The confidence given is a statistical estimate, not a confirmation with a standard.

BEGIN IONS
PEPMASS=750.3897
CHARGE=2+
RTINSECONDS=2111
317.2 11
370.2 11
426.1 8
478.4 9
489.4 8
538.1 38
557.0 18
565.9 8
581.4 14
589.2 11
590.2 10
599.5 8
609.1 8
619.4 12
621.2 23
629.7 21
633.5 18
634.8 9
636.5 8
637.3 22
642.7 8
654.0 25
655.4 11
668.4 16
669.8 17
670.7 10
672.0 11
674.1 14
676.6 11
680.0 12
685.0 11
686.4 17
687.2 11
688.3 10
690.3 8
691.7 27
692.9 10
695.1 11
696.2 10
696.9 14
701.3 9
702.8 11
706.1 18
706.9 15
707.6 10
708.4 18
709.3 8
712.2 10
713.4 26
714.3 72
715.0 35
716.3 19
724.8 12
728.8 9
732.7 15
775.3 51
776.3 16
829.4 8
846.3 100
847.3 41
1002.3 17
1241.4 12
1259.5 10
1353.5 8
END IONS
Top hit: QLQQGVAGQTGDLGK
Probability correct: 0.99
Close rivals: none
PTMs: none | Backbone bonds with an ion: 7 of 14 | From protein: ATPase (PP_0919, Q88PD1) | Location: 120-134 | Species: Pseudomonas putida | Measured neutral mass: 1498.765 Da
Peak identities: y3 (317.2); y8 (775.3); y9 (846.3); y11 (1002.3); y12(2+) (565.9); y13(2+) (629.7); y14(2+) (686.4); b3 (370.2); b6 (654.0); y13-17 (1241.4); b5-17 (538.1); b6-17 (637.3); y8+i (776.3); y9+i (847.3)

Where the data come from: This one is from Pseudomonas putida KT2440. Recorded for this sample: strain: KT2440; material: PHA granules; medium: M63 nitrogen-limited minimal medium with 15 mM sodium octanoate; time: 24 hours; extract: glycerol gradient granule isolation. Proteins were digested with trypsin. Run on LTQ Orbitrap Velos, fragmented with CID. The fragment scans are low resolution (about ±0.5 m/z).